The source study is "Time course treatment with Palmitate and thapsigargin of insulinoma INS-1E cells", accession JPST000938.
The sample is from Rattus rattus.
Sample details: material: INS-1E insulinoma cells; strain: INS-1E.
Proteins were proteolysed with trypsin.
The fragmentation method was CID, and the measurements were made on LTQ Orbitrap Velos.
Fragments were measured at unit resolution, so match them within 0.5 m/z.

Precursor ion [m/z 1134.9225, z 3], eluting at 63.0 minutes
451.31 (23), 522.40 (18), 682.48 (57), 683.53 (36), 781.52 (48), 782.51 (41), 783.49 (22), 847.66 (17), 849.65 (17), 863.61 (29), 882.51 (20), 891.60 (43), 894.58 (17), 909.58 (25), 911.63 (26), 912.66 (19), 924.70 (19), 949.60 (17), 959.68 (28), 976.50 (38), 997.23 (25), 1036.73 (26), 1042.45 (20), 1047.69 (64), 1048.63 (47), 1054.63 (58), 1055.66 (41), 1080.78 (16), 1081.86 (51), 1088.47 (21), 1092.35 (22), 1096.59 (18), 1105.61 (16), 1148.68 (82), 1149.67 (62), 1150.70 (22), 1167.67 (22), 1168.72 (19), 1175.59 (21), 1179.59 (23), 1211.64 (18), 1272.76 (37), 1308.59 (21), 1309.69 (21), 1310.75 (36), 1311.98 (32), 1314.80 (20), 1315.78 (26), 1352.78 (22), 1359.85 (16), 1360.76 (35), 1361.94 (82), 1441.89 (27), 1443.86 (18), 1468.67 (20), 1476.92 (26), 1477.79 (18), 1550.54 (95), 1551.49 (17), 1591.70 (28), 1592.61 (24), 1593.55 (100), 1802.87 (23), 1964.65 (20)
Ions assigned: 451.31 (y1); 522.40 (y2); 682.48 (y3); 781.52 (y4); 894.58 (y5); 1054.63 (y6); 1167.67 (y7); 1314.80 (y8); 863.61 (b5); 976.50 (b6); 1047.69 (b7); 1148.68 (b8); 924.70 (b14++); 1175.59 (b18++); 1476.92 (b23++); 1048.63 (b7 isotope); 1055.66 (y6 isotope); 1149.67 (b8 isotope); 1168.72 (y7 isotope)
Leading candidate: (itraq8)-LC(cam)GEVLATPTENEEIQFLC(cam)IVC(cam)AK(itraq8), very strong, 99%
PTMs: an iTRAQ 8-plex tag on the N-terminus, carbamidomethylation on C2, carbamidomethylation on C19, carbamidomethylation on C22 and an iTRAQ 8-plex tag on K24
Chemical formula: C134[13C]14H244N36[15N]2O46S3
Calculated monoisotopic mass: 3401.7494 Da
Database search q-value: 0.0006